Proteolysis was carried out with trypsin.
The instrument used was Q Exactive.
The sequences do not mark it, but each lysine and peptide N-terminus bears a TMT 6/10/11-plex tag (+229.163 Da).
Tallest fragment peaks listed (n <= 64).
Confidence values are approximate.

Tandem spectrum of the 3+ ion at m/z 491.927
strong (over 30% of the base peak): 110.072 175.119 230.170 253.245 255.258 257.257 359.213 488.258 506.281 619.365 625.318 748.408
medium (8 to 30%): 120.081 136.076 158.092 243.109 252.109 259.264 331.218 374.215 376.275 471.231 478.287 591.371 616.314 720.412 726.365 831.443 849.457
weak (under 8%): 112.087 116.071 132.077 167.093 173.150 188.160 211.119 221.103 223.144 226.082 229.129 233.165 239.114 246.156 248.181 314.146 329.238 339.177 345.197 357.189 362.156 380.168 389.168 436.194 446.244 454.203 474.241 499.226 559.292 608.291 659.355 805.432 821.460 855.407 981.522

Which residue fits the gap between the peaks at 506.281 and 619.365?
The gap comes to 113.084. The residue that fits is leucine or isoleucine (L/I), residue mass 113.084.

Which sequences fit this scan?
EFLETHNQAR, 0.99

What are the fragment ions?
| m/z | ion |
|---|---|
| 110.072 | imm(H) |
| 506.281 | b2+ |
| 359.213 | b1+ |
| 488.258 | y4+ |
| 625.318 | y5+ |
| 619.365 | b3+ |
| 175.119 | y1+ |
| 230.170 | intact tag |
| 748.408 | b4+ |
| 478.287 | a2+ |
| 591.371 | a3+ |
| 331.218 | a1+ |
| 471.231 | y4-NH3+ |
| 120.081 | imm(F) |
| 726.365 | y6+ |
| 158.092 | y1-NH3+ |
| 243.109 | internal NQ |
| 720.412 | a4+ |
| 374.215 | y3+ |
| 831.443 | b5-H2O+ |
| 849.457 | b5+ |
| 252.109 | internal HN |
| 246.156 | y2+ |
| 239.114 | internal TH |
| 112.087 | imm(R-NH3) |
| 855.407 | y7+ |
| 608.291 | y5-NH3+ |
| 821.460 | a5+ |
| 357.189 | y3-NH3+ |
| 314.146 | internal NQA |
| 221.103 | internal TH-H2O |
| 229.129 | y2-NH3+ |
| 211.119 | internal TH-CO |
| 380.168 | internal HNQ |

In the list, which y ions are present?
y1, y2, y3, y4, y5, y6 and y7.

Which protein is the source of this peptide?
Sts14 protein (KIW84_042744, A0A9D4XGC1, Pisum sativum), residues 36 to 45.

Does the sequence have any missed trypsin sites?
Missed cleavages: none.

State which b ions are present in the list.
b1, b2, b3, b4 and b5.